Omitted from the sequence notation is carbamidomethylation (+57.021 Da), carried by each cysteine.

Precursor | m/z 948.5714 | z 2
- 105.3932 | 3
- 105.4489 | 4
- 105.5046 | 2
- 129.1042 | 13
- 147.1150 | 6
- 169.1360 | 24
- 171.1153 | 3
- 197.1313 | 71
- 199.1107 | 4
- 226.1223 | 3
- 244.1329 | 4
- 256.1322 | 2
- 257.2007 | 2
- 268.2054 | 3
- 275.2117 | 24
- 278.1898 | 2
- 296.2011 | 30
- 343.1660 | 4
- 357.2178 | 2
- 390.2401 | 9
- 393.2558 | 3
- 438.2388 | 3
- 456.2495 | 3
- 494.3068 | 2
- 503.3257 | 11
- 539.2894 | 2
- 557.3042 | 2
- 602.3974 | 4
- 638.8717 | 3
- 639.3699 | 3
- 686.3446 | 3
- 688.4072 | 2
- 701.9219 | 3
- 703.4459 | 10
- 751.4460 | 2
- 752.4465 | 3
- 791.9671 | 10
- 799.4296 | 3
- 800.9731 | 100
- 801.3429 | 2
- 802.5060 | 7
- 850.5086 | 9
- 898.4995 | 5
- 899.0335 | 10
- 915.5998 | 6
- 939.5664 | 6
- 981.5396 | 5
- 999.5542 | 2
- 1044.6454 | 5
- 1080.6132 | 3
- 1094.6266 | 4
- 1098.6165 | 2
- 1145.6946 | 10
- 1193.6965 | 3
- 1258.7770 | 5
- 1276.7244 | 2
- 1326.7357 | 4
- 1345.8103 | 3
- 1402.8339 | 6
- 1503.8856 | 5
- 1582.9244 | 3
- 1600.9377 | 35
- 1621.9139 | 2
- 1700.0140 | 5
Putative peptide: VPVPTGSLTELVTVLDKK (confidence 99%)
Modified residues: none
Formula: C86H150N20O27
Calculated mass: 1895.0979 Da
Mass error: +16.0 ppm
Intensity explained: 90%
Bonds covered: 17 of 17
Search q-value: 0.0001
Precursor neutral mass: 1895.128 Da
Order not fixed by the main ion series: none
Explained peaks:
y1	147.1150
y2	275.2117
y3	390.2401
y4	503.3257
y5	602.3974
y6	703.4459
y8	915.5998
y9	1044.6454
y10	1145.6946
y11	1258.7770
y12	1345.8103
y13	1402.8339
y13²⁺	701.9219
y14	1503.8856
y14²⁺	752.4465
y15	1600.9377
y15²⁺	800.9731
y16	1700.0140
y16²⁺	850.5086
y17²⁺	899.0335
b2	197.1313
b3	296.2011
b4	393.2558
b5	494.3068
b8	751.4460
b10	981.5396
b11	1094.6266
b12	1193.6965
y1-H2O	129.1042
y2-H2O	257.2007
y15-H2O	1582.9244
y15-H2O²⁺	791.9671
b3-H2O	278.1898
b13-H2O	1276.7244
a2	169.1360
a3	268.2054
precursor-H2O²⁺	939.5664
internal-PT-CO	171.1153
internal-PT	199.1107
internal-DK	244.1329
internal-PTG	256.1322
internal-PTGS	343.1660
internal-LDK	357.2178
internal-PTGSL	456.2495
internal-PVPTGS	539.2894
internal-PTGSLT	557.3042

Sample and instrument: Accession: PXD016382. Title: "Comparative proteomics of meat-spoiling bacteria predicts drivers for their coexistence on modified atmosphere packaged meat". Protease: trypsin. The peptide ions were fragmented by HCD; the mass spectrometer was Q Exactive HF-X.